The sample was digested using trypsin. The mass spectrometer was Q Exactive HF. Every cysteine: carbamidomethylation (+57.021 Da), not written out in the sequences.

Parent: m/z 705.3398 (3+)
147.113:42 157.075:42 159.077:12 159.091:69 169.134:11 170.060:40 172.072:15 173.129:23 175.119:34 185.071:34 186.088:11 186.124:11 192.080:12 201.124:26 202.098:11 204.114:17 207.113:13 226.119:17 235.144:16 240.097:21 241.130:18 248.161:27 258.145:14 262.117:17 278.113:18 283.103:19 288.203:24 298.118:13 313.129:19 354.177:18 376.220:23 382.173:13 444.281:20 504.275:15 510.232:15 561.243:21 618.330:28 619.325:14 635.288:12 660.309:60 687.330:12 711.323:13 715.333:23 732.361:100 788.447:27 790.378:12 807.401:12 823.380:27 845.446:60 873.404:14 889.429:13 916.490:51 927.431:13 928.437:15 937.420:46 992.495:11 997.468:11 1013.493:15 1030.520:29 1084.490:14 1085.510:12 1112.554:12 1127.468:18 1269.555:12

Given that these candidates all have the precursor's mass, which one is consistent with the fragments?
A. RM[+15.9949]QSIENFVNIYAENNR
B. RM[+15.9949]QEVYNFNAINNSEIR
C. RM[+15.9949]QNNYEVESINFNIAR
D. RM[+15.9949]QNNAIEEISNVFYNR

B, peptide RM[+15.9949]QEVYNFNAINNSEIR.

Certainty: almost certain
Marked peaks:
175.119 → y1
288.203 → y2
504.275 → y4
618.330 → y5
732.361 → y6
845.446 → y7
916.490 → y8
1030.520 → y9
561.243 → b4
660.309 → b5
823.380 → b6
937.420 → b7
1084.490 → b8
1269.555 → b10
635.288 → b10++
715.333 → y6-NH3
1013.493 → y9-NH3